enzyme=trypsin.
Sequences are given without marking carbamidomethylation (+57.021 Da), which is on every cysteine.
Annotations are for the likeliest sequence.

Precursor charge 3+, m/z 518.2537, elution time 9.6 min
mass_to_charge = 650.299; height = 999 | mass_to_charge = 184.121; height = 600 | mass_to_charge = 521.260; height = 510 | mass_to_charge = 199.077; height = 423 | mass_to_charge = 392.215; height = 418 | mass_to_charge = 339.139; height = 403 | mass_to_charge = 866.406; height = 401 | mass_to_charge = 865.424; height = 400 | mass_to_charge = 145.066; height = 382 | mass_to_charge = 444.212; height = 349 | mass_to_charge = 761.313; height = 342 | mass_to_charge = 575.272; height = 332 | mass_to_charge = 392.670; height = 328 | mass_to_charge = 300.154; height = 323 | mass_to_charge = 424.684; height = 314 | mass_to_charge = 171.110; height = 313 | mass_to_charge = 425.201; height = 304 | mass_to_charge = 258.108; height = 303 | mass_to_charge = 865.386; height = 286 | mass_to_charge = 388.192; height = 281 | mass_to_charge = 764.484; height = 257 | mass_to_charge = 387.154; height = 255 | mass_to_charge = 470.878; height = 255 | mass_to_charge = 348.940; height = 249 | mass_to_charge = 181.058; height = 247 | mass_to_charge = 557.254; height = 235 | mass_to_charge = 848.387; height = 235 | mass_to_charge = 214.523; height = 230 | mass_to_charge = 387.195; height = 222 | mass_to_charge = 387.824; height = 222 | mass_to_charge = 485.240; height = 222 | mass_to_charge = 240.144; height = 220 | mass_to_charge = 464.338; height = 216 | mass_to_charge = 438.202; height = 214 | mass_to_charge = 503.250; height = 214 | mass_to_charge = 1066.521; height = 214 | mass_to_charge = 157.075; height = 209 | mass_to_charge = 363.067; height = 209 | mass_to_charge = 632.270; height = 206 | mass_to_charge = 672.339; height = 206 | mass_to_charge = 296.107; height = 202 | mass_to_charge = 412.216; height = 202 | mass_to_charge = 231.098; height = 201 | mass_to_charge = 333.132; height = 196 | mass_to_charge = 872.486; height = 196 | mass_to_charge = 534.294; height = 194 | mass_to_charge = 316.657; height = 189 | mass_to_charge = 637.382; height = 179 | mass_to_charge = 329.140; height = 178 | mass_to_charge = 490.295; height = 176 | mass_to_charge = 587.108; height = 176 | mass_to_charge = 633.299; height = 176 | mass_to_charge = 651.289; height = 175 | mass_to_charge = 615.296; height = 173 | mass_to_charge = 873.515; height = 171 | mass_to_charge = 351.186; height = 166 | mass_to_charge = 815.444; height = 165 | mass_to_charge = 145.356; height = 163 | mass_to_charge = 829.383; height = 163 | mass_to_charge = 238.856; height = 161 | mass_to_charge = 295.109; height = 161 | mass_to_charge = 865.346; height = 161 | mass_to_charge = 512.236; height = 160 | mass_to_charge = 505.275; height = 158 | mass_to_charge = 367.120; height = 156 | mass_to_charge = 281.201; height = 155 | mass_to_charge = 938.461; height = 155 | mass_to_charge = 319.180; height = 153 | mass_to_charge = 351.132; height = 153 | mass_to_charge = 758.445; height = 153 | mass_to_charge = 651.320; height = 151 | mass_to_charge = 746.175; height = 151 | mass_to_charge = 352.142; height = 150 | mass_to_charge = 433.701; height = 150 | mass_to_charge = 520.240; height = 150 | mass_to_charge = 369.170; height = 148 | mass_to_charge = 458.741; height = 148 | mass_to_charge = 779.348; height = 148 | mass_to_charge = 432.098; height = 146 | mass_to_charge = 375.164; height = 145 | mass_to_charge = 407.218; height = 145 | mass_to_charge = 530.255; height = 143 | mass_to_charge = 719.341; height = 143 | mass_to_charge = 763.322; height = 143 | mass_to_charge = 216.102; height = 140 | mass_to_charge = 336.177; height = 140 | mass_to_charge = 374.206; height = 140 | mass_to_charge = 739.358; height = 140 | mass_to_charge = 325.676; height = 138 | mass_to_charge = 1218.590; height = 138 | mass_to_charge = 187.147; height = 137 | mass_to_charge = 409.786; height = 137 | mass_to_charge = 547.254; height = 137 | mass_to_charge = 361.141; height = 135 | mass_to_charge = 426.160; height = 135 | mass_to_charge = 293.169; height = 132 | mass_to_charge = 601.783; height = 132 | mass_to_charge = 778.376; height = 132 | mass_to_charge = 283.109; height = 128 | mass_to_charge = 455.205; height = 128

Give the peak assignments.
392.22: y4, 521.26: y5 +E, 650.30: y6 +E, 865.39: y8 +SQ, 171.11: b2 +LG, 300.15: b3 +E, 387.20: b4 +S, 575.27: b6 +TS, 374.21: y4-H2O, 503.25: y5-H2O, 424.68: y8-NH3++, 369.17: b4-H2O, 557.25: b6-H2O, 512.24: p-H2O+++, 387.15: int QEE

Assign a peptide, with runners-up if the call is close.
LGESTSISQEETSGK
Probability: 0.99
Other contenders: none close

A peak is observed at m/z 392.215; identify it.
Assignment for m/z 392.215: y4, i.e. the last 4 residues (TSGK), charge 1+.

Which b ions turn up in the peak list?
b2, b3, b4 and b6.